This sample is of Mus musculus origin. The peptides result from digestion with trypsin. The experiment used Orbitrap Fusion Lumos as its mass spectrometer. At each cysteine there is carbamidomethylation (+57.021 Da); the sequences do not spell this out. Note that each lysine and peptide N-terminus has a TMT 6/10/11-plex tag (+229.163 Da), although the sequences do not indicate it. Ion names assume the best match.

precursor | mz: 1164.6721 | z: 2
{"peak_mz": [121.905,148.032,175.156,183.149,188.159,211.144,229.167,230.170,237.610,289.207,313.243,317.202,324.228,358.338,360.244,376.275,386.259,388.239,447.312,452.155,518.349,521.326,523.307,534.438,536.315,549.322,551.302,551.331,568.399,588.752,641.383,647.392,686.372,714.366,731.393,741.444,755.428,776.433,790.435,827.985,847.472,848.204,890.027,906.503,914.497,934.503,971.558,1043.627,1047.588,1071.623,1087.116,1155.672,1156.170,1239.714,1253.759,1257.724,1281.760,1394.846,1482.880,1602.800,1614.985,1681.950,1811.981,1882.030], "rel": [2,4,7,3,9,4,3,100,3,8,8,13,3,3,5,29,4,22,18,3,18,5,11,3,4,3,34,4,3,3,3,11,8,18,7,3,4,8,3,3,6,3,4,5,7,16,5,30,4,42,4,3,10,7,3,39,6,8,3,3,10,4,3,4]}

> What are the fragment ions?
y1 +K	376.28
y2 +A	447.31
y3 +A	518.35
y4 +E	647.39
y5 +E	776.43
y6 +A	847.47
y7 +S	934.50
y8 +L	1047.59
y10 +PL	1257.72
y11 +K	1614.99
b1 +S	317.20
b2 +A	388.24
b3 +Y	551.30
b4 +Y	714.37
b5 +K	1071.62
b7 +PL	1281.76
b7++	641.38
b8 +L	1394.85
b9++ +S	741.44
b11 +AE	1681.95
b13 +EA	1882.03
y10-H2O	1239.71
a1	289.21
a2	360.24
a3	523.31
a4	686.37
a5	1043.63
a7	1253.76
parent-H2O++	1155.67
parent-NH3++	1156.17
internal PL-CO	183.15
internal PL	211.14
internal PLL	324.23
internal YK	521.33
internal KPL	568.40
internal AYYK	755.43
cleaved tag	230.17

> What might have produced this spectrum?
SAYYKPLLSAEEAAK
Certainty: almost certain, 99%

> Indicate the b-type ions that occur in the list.
b1, b2, b3, b4, b5, b7, b8, b9, b11 and b13.

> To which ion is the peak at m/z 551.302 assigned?
At m/z 551.302 the ion is b3, which denotes the first 3 residues (SAY), charge 1+.

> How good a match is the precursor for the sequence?
Theoretical m/z 1164.6745; mass error -2.1 ppm.